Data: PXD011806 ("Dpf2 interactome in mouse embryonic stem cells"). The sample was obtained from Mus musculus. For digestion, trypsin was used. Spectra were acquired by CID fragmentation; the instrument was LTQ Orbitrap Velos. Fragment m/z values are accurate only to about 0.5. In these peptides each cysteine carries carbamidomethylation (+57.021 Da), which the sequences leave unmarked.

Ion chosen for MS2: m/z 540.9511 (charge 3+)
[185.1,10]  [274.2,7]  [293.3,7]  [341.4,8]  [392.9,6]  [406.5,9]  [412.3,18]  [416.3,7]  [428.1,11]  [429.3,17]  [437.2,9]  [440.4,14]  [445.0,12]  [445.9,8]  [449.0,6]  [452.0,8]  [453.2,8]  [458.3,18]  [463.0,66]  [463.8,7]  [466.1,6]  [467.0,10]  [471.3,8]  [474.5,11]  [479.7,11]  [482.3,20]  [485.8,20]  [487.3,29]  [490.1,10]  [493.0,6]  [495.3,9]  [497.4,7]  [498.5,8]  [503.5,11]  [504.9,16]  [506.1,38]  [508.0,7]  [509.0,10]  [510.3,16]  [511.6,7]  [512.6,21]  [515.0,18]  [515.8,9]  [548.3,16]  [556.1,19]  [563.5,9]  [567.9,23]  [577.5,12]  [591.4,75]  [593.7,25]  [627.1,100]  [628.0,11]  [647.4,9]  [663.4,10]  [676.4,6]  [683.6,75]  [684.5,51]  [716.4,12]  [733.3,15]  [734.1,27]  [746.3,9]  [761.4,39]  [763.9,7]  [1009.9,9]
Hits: {"VGVLAASM[Oxidation]EAKASSQR": "firm"}
Modifications: oxidation on M8
Calculated mass: 1619.8301 Da
Mass error: +0.8 ppm
Bonds covered: 9 of 15
Source protein: LIM domain and actin-binding protein 1 (Lima1, Q9ERG0)
Taxon: Mus musculus
Interpreted peaks:
  548.3 y5
  676.4 y6
  512.6 y9(2+)
  556.1 y10(2+)
  591.4 y11(2+)
  627.1 y12(2+)
  683.6 y13(2+)
  733.3 y14(2+)
  761.4 y15(2+)
  508.0 y15(3+)
  440.4 b5
  511.6 b6
  412.3 a5 or y12-H2O(3+)